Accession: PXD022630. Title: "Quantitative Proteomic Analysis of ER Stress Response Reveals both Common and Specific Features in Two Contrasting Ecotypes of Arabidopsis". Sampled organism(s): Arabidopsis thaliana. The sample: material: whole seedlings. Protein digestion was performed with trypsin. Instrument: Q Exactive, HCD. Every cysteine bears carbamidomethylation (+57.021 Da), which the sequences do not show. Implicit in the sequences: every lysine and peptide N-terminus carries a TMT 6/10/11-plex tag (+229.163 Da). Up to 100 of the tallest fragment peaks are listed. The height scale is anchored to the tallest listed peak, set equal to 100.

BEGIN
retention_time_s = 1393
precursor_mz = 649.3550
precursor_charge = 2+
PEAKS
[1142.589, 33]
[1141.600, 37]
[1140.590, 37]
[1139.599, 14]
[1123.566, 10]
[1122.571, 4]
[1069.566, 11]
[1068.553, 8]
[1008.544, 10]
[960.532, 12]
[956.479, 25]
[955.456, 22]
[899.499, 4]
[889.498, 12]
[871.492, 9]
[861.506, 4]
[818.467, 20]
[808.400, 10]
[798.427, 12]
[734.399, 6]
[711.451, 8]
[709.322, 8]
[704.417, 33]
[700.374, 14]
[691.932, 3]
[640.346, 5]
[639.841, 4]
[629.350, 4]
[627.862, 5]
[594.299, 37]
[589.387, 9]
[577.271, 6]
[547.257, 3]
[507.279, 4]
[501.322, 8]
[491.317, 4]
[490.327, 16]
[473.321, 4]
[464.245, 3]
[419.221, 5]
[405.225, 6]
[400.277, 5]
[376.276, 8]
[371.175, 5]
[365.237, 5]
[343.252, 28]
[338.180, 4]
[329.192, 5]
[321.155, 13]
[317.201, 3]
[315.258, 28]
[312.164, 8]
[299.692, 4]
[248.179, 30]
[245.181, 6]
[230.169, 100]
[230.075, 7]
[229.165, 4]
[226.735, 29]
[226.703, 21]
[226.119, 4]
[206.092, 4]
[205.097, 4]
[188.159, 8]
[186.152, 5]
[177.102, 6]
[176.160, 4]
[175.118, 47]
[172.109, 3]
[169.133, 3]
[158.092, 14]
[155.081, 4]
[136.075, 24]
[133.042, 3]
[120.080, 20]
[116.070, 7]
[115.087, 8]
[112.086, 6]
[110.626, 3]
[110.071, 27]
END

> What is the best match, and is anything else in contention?
IFVDNAAYR, confident, 99%

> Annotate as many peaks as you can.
[(112.086, "R-NH3 immonium"), (120.080, "F immonium"), (136.075, "Y immonium"), (158.092, "y1-NH3"), (175.118, "y1"), (230.169, "cleaved tag"), (315.258, "a1"), (321.155, "y2-NH3"), (338.180, "y2"), (343.252, "b1"), (490.327, "b2"), (577.271, "y5-NH3"), (589.387, "b3"), (594.299, "y5"), (640.346, "prec-H2O++"), (704.417, "b4"), (709.322, "y6"), (808.400, "y7"), (818.467, "b5"), (861.506, "a6"), (871.492, "b6-H2O"), (889.498, "b6"), (955.456, "y8"), (960.532, "b7")]

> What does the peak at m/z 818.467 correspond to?
Ion: b5. m/z: 818.467. Corresponds to the first 5 residues (IFVDN), charge 1+.

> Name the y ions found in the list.
y1, y2, y5, y6, y7 and y8.

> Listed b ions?
b1, b2, b3, b4, b5, b6 and b7.

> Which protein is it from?
(thale cress) hypothetical protein (AT9943_LOCUS16537, A0A7G2F0J1), residues 256 to 264; it is shared, with other genes numbering 9.